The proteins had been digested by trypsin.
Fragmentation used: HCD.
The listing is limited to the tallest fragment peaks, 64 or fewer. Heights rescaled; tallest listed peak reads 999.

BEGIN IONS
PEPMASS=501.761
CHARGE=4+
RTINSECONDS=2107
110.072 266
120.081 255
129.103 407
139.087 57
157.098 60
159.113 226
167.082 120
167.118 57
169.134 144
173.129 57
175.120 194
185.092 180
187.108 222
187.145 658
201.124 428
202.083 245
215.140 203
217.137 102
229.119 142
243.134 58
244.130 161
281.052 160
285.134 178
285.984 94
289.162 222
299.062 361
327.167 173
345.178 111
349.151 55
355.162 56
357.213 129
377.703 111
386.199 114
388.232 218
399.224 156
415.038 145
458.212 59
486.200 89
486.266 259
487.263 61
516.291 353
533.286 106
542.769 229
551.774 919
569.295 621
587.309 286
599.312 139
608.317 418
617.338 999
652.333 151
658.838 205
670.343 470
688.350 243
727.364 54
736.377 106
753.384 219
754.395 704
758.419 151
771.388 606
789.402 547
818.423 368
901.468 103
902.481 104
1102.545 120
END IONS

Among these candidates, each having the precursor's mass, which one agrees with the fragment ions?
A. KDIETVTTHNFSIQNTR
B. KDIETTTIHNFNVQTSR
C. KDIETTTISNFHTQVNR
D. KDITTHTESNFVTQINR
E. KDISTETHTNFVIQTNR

KDIETTTISNFHTQVNR (C).

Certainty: firm
Fragment assignments:
110.072 imm. H
120.081 imm. F
173.129 IS-CO internal
175.120 y1
187.145 TI-CO internal
201.124 IS internal
202.083 SN internal
215.140 TI internal
229.119 DI internal
243.134 IE internal
244.130 b2
285.134 FH internal
289.162 y2
349.151 SNF internal
357.213 b3
377.703 y6++
386.199 b7-H2O++
388.232 y3
516.291 y4
542.769 y9-H2O++
551.774 y9++
569.295 b5-H2O
587.309 b5
599.312 y10-H2O++
608.317 y10++
617.338 y5
658.838 y11++
670.343 b6-H2O
688.350 b6
754.395 y6
771.388 b7-H2O
789.402 b7
901.468 y7
902.481 b8
1102.545 y9